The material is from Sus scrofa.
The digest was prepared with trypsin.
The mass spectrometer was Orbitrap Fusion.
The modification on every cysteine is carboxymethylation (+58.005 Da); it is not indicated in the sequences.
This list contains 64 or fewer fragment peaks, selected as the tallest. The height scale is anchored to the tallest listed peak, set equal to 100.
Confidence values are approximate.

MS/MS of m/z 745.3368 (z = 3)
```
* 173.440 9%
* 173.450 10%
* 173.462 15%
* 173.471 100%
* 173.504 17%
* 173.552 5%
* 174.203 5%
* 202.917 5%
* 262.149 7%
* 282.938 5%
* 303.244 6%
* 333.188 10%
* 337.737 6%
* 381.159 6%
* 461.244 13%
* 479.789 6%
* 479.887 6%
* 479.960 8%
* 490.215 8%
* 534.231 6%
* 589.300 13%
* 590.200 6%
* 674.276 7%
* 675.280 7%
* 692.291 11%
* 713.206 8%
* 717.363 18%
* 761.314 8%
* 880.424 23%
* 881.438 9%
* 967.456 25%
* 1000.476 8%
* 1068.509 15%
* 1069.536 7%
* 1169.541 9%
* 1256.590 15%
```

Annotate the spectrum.
262.149	y2 +SR
333.188	y3 +A
461.244	y4 +Q
589.300	y5 +Q
717.363	y6 +Q
880.424	y7 +Y
967.456	y8 +S
1068.509	y9 +T
1169.541	y10 +T
1256.590	y11 +S
692.291	b6
674.276	b6-H2O
761.314	b7-H2O

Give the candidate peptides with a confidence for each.
QESEAFSQASTTSYQQQASR
Conf.: secure, 99%

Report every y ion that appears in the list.
y2, y3, y4, y5, y6, y7, y8, y9, y10 and y11.

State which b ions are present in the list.
b6.

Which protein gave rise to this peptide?
Myomesin-1 (MYOM1, A0A480KXA1), residues 57 to 76 (shared; other genes: 2).

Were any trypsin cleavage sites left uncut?
No site was missed.